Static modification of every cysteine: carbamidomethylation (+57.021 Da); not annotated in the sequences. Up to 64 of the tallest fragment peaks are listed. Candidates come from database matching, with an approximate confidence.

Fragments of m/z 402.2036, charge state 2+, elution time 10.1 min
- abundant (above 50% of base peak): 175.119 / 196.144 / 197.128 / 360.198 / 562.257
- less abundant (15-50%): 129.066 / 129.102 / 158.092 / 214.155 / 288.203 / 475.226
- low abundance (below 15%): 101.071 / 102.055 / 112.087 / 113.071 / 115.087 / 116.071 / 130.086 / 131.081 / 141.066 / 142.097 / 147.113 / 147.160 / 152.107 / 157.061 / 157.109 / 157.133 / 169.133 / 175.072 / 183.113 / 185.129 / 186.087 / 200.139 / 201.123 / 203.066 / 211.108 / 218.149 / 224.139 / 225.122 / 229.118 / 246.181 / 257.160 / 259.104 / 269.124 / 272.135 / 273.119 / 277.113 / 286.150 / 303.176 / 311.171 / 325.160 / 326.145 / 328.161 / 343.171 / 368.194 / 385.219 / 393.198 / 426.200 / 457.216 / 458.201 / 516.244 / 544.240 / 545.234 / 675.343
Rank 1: QLSDGQR
Estimated confidence: firm, 99%
Close rivals: -
Chemical formula: C31H54N12O13
Calculated mass: 802.3933 Da
Precursor mass error: -0.8 ppm
Matched intensity: 53%
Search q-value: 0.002
Neutral mass: 802.393 Da
Residues the ladder does not order: none
Peak assignments: {"y1": 175.119, "y3": 360.198, "y5": 562.257, "y1-NH3": 158.092, "y4": 475.226, "a2": 214.155, "b2-H2O": 224.139, "y3-NH3": 343.171, "R-NH3 immonium": 112.087, "int. GQ": 186.087, "a1": 101.071, "int. SD": 203.066, "y2-NH3": 286.150, "b2-NH3": 225.122, "y5-NH3": 545.234, "int. LS": 201.123, "int. SD-CO": 175.072, "prec-H2O++": 393.198, "y6": 675.343, "y2": 303.176, "int. LS-H2O": 183.113, "b4-H2O": 426.200, "b3-H2O": 311.171, "y4-NH3": 458.201, "y4-H2O": 457.216, "y5-NH3++": 273.119, "y1-H2O": 157.109}

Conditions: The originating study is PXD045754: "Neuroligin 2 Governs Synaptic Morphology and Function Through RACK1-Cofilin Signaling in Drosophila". Sample species: Drosophila melanogaster. Recorded for this sample: extract: affinity pull-down. Proteins were subjected to digestion with trypsin. Mass spectrometer Q Exactive, fragmentation HCD.